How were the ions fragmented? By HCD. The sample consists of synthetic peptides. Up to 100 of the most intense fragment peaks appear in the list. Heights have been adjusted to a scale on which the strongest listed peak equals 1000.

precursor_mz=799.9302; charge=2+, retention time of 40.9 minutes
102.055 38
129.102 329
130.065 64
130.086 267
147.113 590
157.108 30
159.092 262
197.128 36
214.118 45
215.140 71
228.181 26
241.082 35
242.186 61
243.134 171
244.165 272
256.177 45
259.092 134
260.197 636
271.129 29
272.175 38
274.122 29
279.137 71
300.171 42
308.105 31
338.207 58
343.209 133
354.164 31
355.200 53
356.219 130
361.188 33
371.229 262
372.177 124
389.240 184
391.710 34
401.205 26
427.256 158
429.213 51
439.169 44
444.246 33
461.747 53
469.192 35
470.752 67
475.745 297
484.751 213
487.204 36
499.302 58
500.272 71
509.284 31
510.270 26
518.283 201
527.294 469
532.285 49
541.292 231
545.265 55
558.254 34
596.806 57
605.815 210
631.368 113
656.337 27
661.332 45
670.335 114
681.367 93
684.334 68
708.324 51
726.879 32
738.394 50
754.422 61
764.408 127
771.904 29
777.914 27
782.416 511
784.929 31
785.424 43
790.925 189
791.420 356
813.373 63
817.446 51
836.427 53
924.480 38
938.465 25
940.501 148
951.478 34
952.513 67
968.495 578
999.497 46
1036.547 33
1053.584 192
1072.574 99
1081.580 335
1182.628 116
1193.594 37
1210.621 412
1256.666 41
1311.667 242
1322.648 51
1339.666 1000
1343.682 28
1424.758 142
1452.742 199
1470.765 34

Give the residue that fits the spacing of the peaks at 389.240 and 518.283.
A difference of 129.043 is observed; it matches glutamate (E), residue mass 129.043.

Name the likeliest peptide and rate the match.
RVSPSPGTWLEEIK
Estimated confidence: 99%
Competing matches: n/a

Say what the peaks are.
immonium E at 102.055; y1-18 at 129.102; y1-17 at 130.086; y1 at 147.113; immonium W at 159.092; int LE-28 at 215.140; a2 at 228.181; int EE-18 at 241.082; y2-18 at 242.186; int LE at 243.134; b2 at 256.177; int EE at 259.092; y2 at 260.197; int WL-28 at 272.175; int WL at 300.171; b3 at 343.209; int LEE-18 at 354.164; y3-18 at 371.229; int LEE at 372.177; y3 at 389.240; b8^2 at 391.710; int WLE at 429.213; b9-18^2 at 475.745; b9^2 at 484.751; a5 at 499.302; y4-18 at 500.272; b5-18 at 509.284; b5-17 at 510.270; y4 at 518.283; b5 at 527.294; b10-18^2 at 532.285; b10^2 at 541.292; int WLEE at 558.254; b11-18^2 at 596.806; b11^2 at 605.815; y5 at 631.368; b12-18^2 at 661.332; b12^2 at 670.335; b7 at 681.367; int PGTWLE at 684.334; b13^2 at 726.879; a8 at 754.422; b8-18 at 764.408; b8 at 782.416; prec-18^2 at 790.925; prec-17^2 at 791.420; y6 at 817.446; a9 at 940.501; b9 at 968.495; a10 at 1053.584; y9 at 1072.574; b10 at 1081.580; a11 at 1182.628; b11-17 at 1193.594; b11 at 1210.621; a12 at 1311.667; b12-17 at 1322.648; b12 at 1339.666; y12 at 1343.682; a13 at 1424.758; b13 at 1452.742

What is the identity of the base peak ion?
The m/z 1339.666 peak is b12, meaning the first 12 residues (RVSPSPGTWLEE), charge 1+.